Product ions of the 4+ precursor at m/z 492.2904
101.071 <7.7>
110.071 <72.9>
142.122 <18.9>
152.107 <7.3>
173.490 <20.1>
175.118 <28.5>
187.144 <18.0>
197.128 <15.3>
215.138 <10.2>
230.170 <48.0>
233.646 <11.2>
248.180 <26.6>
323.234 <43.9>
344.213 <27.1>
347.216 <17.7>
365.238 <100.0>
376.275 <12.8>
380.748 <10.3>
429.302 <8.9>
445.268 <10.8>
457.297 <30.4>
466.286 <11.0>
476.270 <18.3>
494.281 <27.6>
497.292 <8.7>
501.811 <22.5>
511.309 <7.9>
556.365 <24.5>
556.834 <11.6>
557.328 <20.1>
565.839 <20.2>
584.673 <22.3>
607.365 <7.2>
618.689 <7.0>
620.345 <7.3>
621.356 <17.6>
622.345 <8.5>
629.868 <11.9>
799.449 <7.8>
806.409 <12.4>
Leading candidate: (tmt)-LTYTQQLEDLK(tmt)R 99%
Calculated monoisotopic mass: 1965.1301 Da
Mass error: +1.2 ppm
Explained intensity: 32%
Backbone bonds with an ion: 8 of 11
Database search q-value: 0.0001
Measured neutral mass: 1965.132 Da
Stretches of unproven order: L1-Y3, L10-K11
Assigned peaks: immonium Q at 101.071, y1 at 175.118, cleaved tag at 230.170, y3++ at 323.234, y4++ at 380.748, y5++ at 445.268, y6++ at 501.811, y7-H2O++ at 556.834, y7-NH3++ at 557.328, y7++ at 565.839, b3 at 607.365, y8-NH3++ at 621.356, y8++ at 629.868

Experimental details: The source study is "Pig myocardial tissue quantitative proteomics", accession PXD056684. The origin of the sample is Sus scrofa domesticus. Sample conditions: strain: Large White; material: myocardial tissue. enzyme=trypsin. Fragment spectra were generated by HCD and measured on Orbitrap Fusion.